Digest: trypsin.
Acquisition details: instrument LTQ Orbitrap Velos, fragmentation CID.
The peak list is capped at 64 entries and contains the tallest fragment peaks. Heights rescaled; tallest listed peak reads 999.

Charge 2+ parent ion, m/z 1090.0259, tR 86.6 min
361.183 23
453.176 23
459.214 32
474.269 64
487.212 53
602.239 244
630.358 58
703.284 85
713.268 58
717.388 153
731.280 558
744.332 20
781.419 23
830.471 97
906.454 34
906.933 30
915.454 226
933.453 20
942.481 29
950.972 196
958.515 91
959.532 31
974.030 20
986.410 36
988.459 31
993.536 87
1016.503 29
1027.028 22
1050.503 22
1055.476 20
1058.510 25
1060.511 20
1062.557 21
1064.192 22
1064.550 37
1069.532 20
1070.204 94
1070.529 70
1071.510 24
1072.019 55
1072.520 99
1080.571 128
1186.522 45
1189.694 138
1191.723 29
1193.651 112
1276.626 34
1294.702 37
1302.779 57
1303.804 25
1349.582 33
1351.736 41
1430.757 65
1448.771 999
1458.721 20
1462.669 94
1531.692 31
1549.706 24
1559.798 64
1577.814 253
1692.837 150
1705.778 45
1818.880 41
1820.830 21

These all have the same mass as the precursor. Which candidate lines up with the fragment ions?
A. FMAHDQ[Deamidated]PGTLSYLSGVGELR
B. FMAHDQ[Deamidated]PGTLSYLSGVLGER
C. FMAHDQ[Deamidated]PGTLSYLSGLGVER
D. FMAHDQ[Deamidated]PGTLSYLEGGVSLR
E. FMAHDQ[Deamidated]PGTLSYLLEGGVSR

Option B.

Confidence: 99%
Annotation: 361.183: y3, 453.176: AHDQ[Deamidated] internal, 474.269: y4, 487.212: b4, 602.239: b5, 630.358: y6, 703.284: a6, 713.268: b6-H2O, 717.388: y7, 731.280: b6, 830.471: y8, 906.454: y17-H2O^2, 906.933: y17-NH3^2, 915.454: y17^2, 950.972: y18^2, 986.410: b9, 993.536: y9, 1016.503: y19^2, 1062.557: y10-H2O, 1080.571: y10, 1186.522: b11, 1193.651: y11, 1294.702: y12, 1349.582: b12, 1351.736: y13, 1430.757: y14-H2O, 1448.771: y14, 1462.669: b13, 1531.692: b14-H2O, 1549.706: b14, 1559.798: y15-H2O, 1577.814: y15, 1692.837: y16, 1705.778: b16, 1818.880: b17